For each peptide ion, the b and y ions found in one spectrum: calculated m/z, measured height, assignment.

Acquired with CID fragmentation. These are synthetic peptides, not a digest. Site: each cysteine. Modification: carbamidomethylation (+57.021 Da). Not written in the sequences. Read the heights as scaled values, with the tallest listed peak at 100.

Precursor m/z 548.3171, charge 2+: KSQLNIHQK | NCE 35
```
[216.134 9] b2
[275.171 15] y2
[376.724 3] y6(2+)
[411.235 15] b7(2+)
[412.230 26] y3
[440.754 12] y7(2+)
[457.277 18] b4
[475.264 59] b8(2+)
[484.270 100] y8(2+)
[525.314 53] y4
[571.320 6] b5
[639.357 29] y5
[684.404 21] b6
[752.441 21] y6
[821.463 71] b7
[880.500 15] y7
[949.521 32] b8
[967.532 68] y8
```

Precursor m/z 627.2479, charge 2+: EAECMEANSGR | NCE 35
```
[201.087 2] b2
[232.140 13] y2
[319.172 34] y3
[330.130 5] b3
[433.215 66] y4
[462.687 32] y8(2+)
[490.160 6] b4
[504.252 100] y5
[527.208 32] y9(2+)
[562.727 4] y10(2+)
[621.201 1] b5
[633.295 56] y6
[750.243 15] b6
[764.336 57] y7
[821.280 10] b7
[924.366 37] y8
[935.323 6] b8
[1022.355 4] b9
[1053.409 10] y9
[1079.377 2] b10
```

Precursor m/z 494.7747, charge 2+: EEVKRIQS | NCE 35
```
[365.732 12] y6(2+)
[442.253 5] b7(2+)
[486.256 100] b4
[503.294 3] y4
[631.389 2] y5
[730.457 3] y6
```

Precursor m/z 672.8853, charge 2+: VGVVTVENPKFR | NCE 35
```
[256.166 16] b3
[322.187 6] y2
[355.234 7] b4
[395.714 2] y6(2+)
[445.248 6] y7(2+)
[450.282 2] y3
[456.282 9] b5
[495.772 29] y8(2+)
[512.295 1] b10(2+)
[545.306 65] y9(2+)
[547.335 36] y4
[555.350 6] b6
[585.830 6] b11(2+)
[594.840 23] y10(2+)
[623.351 32] y11(2+)
[661.378 30] y5
[684.393 2] b7
[790.421 87] y6
[798.436 5] b8
[889.489 54] y7
[990.537 100] y8
[1023.583 2] b10
[1089.605 16] y9
[1170.652 8] b11
[1188.674 2] y10
```

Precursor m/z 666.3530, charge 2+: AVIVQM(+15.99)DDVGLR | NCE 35
```
[284.197 19] b3
[288.203 2] y2
[345.224 24] y3
[383.265 15] b4
[411.195 1] y7(2+)
[444.293 15] y4
[475.224 18] y8(2+)
[511.324 6] b5
[524.758 34] y9(2+)
[559.320 7] y5
[581.300 100] y10(2+)
[630.834 9] y11(2+)
[658.359 25] b6
[674.347 13] y6
[773.386 5] b7
[821.382 35] y7
[888.413 11] b8
[949.441 62] y8
[987.482 22] b9
[1044.503 3] b10
[1048.509 41] y9
[1157.587 10] b11
[1161.593 7] y10
```

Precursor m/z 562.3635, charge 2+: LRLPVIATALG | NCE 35
```
[189.123 2] y2
[361.208 1] y4
[432.245 3] y5
[468.305 42] b9(2+)
[505.821 2] y10(2+)
[524.847 90] b10(2+)
[545.329 100] y6
[579.398 2] b5
[692.482 3] b6
[763.519 3] b7
[864.567 2] b8
[935.604 16] b9
```

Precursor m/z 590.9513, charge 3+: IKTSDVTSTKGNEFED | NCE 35
```
[263.087 5] y2
[373.208 4] b7(2+)
[410.156 9] y3
[416.724 2] b8(2+)
[430.266 2] b4
[467.248 1] b9(2+)
[513.722 4] y9(2+)
[531.295 16] b10(2+)
[539.198 3] y4
[545.293 3] b5
[559.806 8] b11(2+)
[564.246 8] y10(2+)
[616.828 4] b12(2+)
[644.361 2] b6
[653.241 1] y5
[671.294 1] y12(2+)
[681.349 28] b13(2+)
[710.263 5] y6
[745.409 5] b7
[754.883 78] b14(2+)
[765.334 2] y14(2+)
[819.404 100] b15(2+)
[838.358 1] y7
[939.405 2] y8
[1026.438 2] y9
```

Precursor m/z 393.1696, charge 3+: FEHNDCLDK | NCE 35
```
[147.113 19] y1
[188.116 2] y3(2+)
[207.592 3] b3(2+)
[262.140 36] y2
[264.614 8] b4(2+)
[268.131 11] y4(2+)
[277.118 8] b2
[322.127 76] b5(2+)
[325.644 10] y5(2+)
[375.224 88] y3
[382.666 16] y6(2+)
[402.142 7] b6(2+)
[414.177 18] b3
[451.195 33] y7(2+)
[458.685 6] b7(2+)
[516.198 100] b8(2+)
[528.220 7] b4
[535.254 40] y4
[643.247 15] b5
[650.281 10] y5
[764.324 7] y6
[803.278 9] b6
```

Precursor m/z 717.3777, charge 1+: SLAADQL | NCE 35
```
[260.160 8] y2
[272.160 7] b3
[343.198 10] b4
[375.187 16] y3
[446.225 15] y4
[458.225 33] b5
[517.262 52] y5
[586.283 100] b6
```

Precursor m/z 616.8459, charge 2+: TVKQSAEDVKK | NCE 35
```
[201.123 2] b2
[275.208 6] y2
[329.218 3] b3
[374.276 14] y3
[452.740 3] y8(2+)
[457.277 14] b4
[489.303 13] y4
[516.788 100] y9(2+)
[543.793 6] b10(2+)
[544.309 8] b5
[566.322 8] y10(2+)
[689.383 10] y6
[744.389 6] b7
[776.415 33] y7
[859.416 22] b8
[904.473 29] y8
[958.484 16] b9
[1032.568 18] y9
[1086.579 20] b10
```

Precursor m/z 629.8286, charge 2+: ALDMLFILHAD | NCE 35
```
[185.128 2] b2
[205.082 8] y2
[300.155 16] b3
[342.141 58] y3
[414.734 2] y7(2+)
[431.196 17] b4
[455.225 45] y4
[480.255 2] y8(2+)
[527.791 35] b9(2+)
[537.768 7] y9(2+)
[544.280 61] b5
[563.310 23] b10(2+)
[568.309 58] y5
[594.310 9] y10(2+)
[691.348 46] b6
[715.377 100] y6
[804.432 44] b7
[828.461 30] y7
[917.516 68] b8
[959.502 12] y8
[1054.575 41] b9
[1074.529 27] y9
[1125.613 3] b10
```

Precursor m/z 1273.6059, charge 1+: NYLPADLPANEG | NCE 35
```
[391.198 1] b3
[487.215 42] y5
[600.299 9] y6
[674.314 5] b6
[715.326 3] y7
[787.398 26] b7
[883.416 100] y9
[884.451 9] b8
[955.488 4] b9
[996.500 25] y10
[1069.531 9] b10
[1159.563 3] y11
[1198.574 34] b11
```

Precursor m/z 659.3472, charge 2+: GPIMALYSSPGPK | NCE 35
```
[244.166 2] y2
[268.166 7] b3
[286.656 2] y6(2+)
[301.187 2] y3
[398.240 35] y4
[399.206 12] b4
[470.243 23] b5
[485.272 79] y5
[525.768 1] y10(2+)
[572.304 64] y6
[582.310 2] y11(2+)
[583.327 67] b6
[630.836 2] y12(2+)
[735.367 100] y7
[746.391 50] b7
[833.423 54] b8
[848.451 61] y8
[919.488 52] y9
[920.455 34] b9
[1050.529 30] y10
[1074.529 2] b11
[1163.613 3] y11
```

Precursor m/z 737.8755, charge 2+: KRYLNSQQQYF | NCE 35
```
[285.203 7] b2
[329.150 10] y2
[445.746 4] b7(2+)
[448.267 6] b3
[457.208 7] y3
[509.775 12] b8(2+)
[561.351 13] b4
[573.804 46] b9(2+)
[585.267 5] y4
[655.336 100] b10(2+)
[673.828 10] y10(2+)
[675.394 21] b5
[713.325 4] y5
[762.426 5] b6
[800.357 2] y6
[890.484 20] b7
[914.400 3] y7
[1018.543 23] b8
[1027.484 2] y8
[1146.601 17] b9
[1190.548 3] y9
[1346.649 7] y10
```